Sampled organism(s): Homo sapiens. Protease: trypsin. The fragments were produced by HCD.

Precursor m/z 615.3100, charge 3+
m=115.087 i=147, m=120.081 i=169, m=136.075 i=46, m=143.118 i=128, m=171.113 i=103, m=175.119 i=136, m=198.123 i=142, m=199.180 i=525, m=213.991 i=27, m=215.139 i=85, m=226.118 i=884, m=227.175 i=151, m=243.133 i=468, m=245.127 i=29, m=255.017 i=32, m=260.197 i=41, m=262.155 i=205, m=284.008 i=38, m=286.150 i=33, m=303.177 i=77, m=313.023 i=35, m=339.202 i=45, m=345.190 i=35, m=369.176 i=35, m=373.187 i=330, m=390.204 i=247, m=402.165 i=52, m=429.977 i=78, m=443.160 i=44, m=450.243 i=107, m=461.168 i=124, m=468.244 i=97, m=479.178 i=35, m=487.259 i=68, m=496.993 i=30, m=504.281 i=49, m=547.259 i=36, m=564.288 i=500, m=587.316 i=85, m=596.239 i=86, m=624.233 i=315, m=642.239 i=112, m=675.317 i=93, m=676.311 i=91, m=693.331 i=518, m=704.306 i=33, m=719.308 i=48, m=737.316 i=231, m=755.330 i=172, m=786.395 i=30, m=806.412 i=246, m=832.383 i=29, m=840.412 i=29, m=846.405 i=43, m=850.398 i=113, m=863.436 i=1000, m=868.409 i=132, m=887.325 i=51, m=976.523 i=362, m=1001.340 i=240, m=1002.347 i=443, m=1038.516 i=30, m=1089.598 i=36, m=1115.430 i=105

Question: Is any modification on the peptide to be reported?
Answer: Yes. Reportable: oxidation on M4.

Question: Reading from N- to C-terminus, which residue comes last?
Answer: R (arginine).

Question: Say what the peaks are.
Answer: y1+ 175.12 | y2+ 303.18 | y3+ 450.24 | y4+ 564.29 | y5+ 693.33 | y6+ 806.41 | y7+ 863.44 | y8+ 976.52 | y9+ 1089.60 | b4+ 479.18 | b5+ 642.24 | b6+ 755.33 | b7+ 868.41 | b9+ 1038.52 | y2-NH3+ 286.15 | y4-NH3+ 547.26 | y5-H2O+ 675.32 | y5-NH3+ 676.31 | y7-NH3+ 846.41 | b4-H2O+ 461.17 | b5-H2O+ 624.23 | b6-H2O+ 737.32 | b7-H2O+ 850.40 | a7+ 840.41 | internal IG-CO 143.12 | internal IG 171.11 | internal LI-CO 199.18 | internal LE-CO 215.14 | internal LI 227.18 | internal LE 243.13 | F immonium 120.08 | Y immonium 136.08

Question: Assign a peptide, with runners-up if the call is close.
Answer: ETTM[Oxidation]YLIIGLENFQR
Estimated probability: 90%

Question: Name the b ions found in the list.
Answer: b4, b5, b6, b7 and b9.

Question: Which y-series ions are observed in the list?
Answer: y1, y2, y3, y4, y5, y6, y7, y8 and y9.

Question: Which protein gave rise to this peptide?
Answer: Ubiquitin carboxyl-terminal hydrolase 25 (USP25, Q9UHP3), residues 876 to 890.